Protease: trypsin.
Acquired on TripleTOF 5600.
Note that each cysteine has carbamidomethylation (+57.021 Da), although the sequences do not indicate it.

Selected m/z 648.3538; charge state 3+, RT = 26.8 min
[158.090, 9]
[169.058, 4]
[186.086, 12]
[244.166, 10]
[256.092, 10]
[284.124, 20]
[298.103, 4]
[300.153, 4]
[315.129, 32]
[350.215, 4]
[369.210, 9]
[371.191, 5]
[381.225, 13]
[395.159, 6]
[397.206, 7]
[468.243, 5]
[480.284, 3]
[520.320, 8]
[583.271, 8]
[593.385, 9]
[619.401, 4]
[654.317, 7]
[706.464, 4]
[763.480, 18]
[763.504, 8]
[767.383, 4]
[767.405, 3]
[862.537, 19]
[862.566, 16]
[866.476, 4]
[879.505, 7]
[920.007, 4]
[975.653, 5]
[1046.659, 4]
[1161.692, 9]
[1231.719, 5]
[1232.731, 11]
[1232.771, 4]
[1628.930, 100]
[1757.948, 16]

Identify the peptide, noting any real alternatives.
NAEPADIADAIVGLIVHPK - very strong

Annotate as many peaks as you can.
| m/z | ion |
|---|---|
| 158.090 | a2 |
| 169.058 | b2-NH3 |
| 186.086 | b2 |
| 244.166 | y2 |
| 284.124 | PAD internal |
| 298.103 | b3-NH3 |
| 300.153 | ADI internal |
| 315.129 | b3 |
| 350.215 | IVH internal |
| 371.191 | ADIA internal |
| 381.225 | y3 |
| 395.159 | b4-NH3 |
| 397.206 | PADI internal |
| 468.243 | PADIA internal |
| 480.284 | y4 |
| 583.271 | PADIAD internal |
| 593.385 | y5 |
| 706.464 | y6 |
| 763.480 | y7 |
| 862.537 | y8 |
| 879.505 | y17^2 |
| 975.653 | y9 |
| 1046.659 | y10 |
| 1161.692 | y11 |
| 1232.731 | y12 |
| 1628.930 | y16 |
| 1757.948 | y17 |